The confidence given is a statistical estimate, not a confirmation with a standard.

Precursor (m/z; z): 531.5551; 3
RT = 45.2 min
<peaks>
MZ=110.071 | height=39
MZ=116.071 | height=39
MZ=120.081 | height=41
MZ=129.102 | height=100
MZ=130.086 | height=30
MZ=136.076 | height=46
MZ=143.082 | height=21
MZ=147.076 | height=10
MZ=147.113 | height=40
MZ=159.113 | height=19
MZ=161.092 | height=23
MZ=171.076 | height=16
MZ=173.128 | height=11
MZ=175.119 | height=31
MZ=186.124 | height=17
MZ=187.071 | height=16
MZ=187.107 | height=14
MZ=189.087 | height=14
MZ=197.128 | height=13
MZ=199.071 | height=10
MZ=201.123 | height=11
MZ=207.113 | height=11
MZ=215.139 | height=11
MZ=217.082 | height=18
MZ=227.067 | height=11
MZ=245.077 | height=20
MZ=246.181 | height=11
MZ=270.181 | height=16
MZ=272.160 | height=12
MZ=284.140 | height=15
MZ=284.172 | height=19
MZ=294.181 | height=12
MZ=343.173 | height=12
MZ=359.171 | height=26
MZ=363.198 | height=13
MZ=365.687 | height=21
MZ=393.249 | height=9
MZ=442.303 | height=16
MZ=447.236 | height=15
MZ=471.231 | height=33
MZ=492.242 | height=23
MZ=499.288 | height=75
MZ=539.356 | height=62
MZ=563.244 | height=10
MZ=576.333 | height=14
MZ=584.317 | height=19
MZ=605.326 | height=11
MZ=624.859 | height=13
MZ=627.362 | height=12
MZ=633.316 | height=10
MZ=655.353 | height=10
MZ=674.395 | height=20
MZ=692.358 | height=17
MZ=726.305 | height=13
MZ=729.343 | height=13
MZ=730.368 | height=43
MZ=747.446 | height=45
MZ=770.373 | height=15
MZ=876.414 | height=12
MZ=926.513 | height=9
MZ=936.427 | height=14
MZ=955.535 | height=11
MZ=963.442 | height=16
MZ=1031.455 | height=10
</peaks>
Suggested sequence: STEDEGEDPWYHK
Est. probability: 0.99
Molecular formula: C69H93N17O27
Theoretical neutral mass: 1591.6427 Da
Error: +0.5 ppm
Explained intensity: 31%
Cleavages seen: 7 of 12
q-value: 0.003
Protein's organism: Bos taurus
Annotation:
<peaks>
MZ=110.071 | height=39 | assignment=imm H
MZ=116.071 | height=39 | assignment=?
MZ=120.081 | height=41 | assignment=?
MZ=129.102 | height=100 | assignment=y1-H2O
MZ=130.086 | height=30 | assignment=y1-NH3
MZ=136.076 | height=46 | assignment=imm Y
MZ=143.082 | height=21 | assignment=?
MZ=147.076 | height=10 | assignment=?
MZ=147.113 | height=40 | assignment=y1
MZ=159.113 | height=19 | assignment=?
MZ=161.092 | height=23 | assignment=a2
MZ=171.076 | height=16 | assignment=b2-H2O
MZ=173.128 | height=11 | assignment=?
MZ=175.119 | height=31 | assignment=?
MZ=186.124 | height=17 | assignment=?
MZ=187.071 | height=16 | assignment=?
MZ=187.107 | height=14 | assignment=?
MZ=189.087 | height=14 | assignment=b2
MZ=197.128 | height=13 | assignment=?
MZ=199.071 | height=10 | assignment=?
MZ=201.123 | height=11 | assignment=?
MZ=207.113 | height=11 | assignment=?
MZ=215.139 | height=11 | assignment=?
MZ=217.082 | height=18 | assignment=?
MZ=227.067 | height=11 | assignment=?
MZ=245.077 | height=20 | assignment=?
MZ=246.181 | height=11 | assignment=?
MZ=270.181 | height=16 | assignment=?
MZ=272.160 | height=12 | assignment=?
MZ=284.140 | height=15 | assignment=?
MZ=284.172 | height=19 | assignment=y2
MZ=294.181 | height=12 | assignment=?
MZ=343.173 | height=12 | assignment=?
MZ=359.171 | height=26 | assignment=?
MZ=363.198 | height=13 | assignment=?
MZ=365.687 | height=21 | assignment=y5++
MZ=393.249 | height=9 | assignment=?
MZ=442.303 | height=16 | assignment=?
MZ=447.236 | height=15 | assignment=y3
MZ=471.231 | height=33 | assignment=?
MZ=492.242 | height=23 | assignment=?
MZ=499.288 | height=75 | assignment=?
MZ=539.356 | height=62 | assignment=?
MZ=563.244 | height=10 | assignment=?
MZ=576.333 | height=14 | assignment=?
MZ=584.317 | height=19 | assignment=?
MZ=605.326 | height=11 | assignment=?
MZ=624.859 | height=13 | assignment=?
MZ=627.362 | height=12 | assignment=?
MZ=633.316 | height=10 | assignment=y4
MZ=655.353 | height=10 | assignment=?
MZ=674.395 | height=20 | assignment=?
MZ=692.358 | height=17 | assignment=?
MZ=726.305 | height=13 | assignment=?
MZ=729.343 | height=13 | assignment=?
MZ=730.368 | height=43 | assignment=y5
MZ=747.446 | height=45 | assignment=?
MZ=770.373 | height=15 | assignment=?
MZ=876.414 | height=12 | assignment=?
MZ=926.513 | height=9 | assignment=?
MZ=936.427 | height=14 | assignment=?
MZ=955.535 | height=11 | assignment=?
MZ=963.442 | height=16 | assignment=?
MZ=1031.455 | height=10 | assignment=y8
</peaks>

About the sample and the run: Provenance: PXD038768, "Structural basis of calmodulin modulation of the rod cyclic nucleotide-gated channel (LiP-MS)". The sample comes from Bos taurus. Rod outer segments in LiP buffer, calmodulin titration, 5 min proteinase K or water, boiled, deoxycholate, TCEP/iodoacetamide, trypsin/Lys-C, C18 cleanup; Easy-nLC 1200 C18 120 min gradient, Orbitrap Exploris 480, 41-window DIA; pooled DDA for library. Experimental condition: material: rod outer segment membranes. The digestion used trypsin. For these measurements the instrument was Orbitrap Exploris 480 and fragmentation was done by HCD.